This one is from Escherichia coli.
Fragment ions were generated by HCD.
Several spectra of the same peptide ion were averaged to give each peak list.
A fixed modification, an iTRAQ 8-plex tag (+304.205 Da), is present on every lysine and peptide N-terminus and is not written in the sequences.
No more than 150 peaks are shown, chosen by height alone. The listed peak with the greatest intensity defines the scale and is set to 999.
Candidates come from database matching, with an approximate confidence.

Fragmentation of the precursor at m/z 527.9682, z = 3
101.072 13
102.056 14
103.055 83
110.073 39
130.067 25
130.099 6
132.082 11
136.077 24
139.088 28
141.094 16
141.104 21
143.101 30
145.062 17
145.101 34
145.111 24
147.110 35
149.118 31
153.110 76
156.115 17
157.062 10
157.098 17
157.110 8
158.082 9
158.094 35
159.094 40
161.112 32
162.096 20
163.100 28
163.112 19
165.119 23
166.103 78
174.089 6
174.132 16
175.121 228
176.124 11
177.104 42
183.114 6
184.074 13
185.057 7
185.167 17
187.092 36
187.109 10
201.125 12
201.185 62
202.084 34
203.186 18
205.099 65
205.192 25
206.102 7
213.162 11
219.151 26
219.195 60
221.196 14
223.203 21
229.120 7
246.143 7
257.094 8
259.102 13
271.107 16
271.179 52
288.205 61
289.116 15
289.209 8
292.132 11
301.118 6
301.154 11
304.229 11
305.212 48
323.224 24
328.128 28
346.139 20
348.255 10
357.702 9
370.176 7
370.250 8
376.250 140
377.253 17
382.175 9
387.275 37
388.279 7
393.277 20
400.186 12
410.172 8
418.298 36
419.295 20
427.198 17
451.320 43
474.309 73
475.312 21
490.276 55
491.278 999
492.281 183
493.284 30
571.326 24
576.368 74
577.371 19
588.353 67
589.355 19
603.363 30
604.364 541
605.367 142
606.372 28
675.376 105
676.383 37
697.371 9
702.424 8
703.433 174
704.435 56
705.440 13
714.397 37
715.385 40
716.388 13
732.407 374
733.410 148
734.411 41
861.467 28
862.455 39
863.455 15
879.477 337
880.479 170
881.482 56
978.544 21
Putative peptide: ADLVFGSNSVLR, firm, 99%
Formula: C63[13C]7H116N19[15N]O21; Monoisotopic mass: 1580.8829 Da; Share of listed intensity explained: 77%; From protein: Catalase-peroxidase (katG, P13029); Organism: Escherichia coli; Order taken from the database: none
What each peak is:
145.062  internal GS
157.110  y1-H2O
158.094  y1-NH3
174.089  internal SN-CO
175.121  y1
176.124  y1 M+1
177.104  internal FG-CO
184.074  internal SN-H2O
185.167  internal LV-CO
187.109  internal SV
201.125  internal DL-CO
202.084  internal SN
205.099  internal FG
206.102  internal FG M+1
213.162  internal LV
229.120  internal DL
259.102  internal GSN
271.107  internal SNS-H2O
271.179  y2-NH3
288.205  y2
289.116  internal SNS
289.209  y2 M+1
292.132  internal FGS
301.154  internal NSV
305.212  intact tag
346.139  internal GSNS
348.255  a1
357.702  y7-H2O 2+
370.250  y3-NH3
376.250  b1
377.253  b1 M+1
387.275  y3
388.279  y3 M+1
474.309  y4
475.312  y4 M+1
491.278  b2
492.281  b2 M+1
493.284  b2 M+2
571.326  y5-NH3
576.368  a3
577.371  a3 M+1
588.353  y5
589.355  y5 M+1
604.364  b3
605.367  b3 M+1
606.372  b3 M+2
675.376  y6
676.383  y6 M+1
703.433  b4
704.435  b4 M+1
705.440  b4 M+2
714.397  y7-H2O
715.385  y7-NH3
716.388  y7-NH3 M+1
732.407  y7
733.410  y7 M+1
734.411  y7 M+2
861.467  y8-H2O
862.455  y8-NH3
863.455  y8-NH3 M+1
879.477  y8
880.479  y8 M+1
881.482  y8 M+2
978.544  y9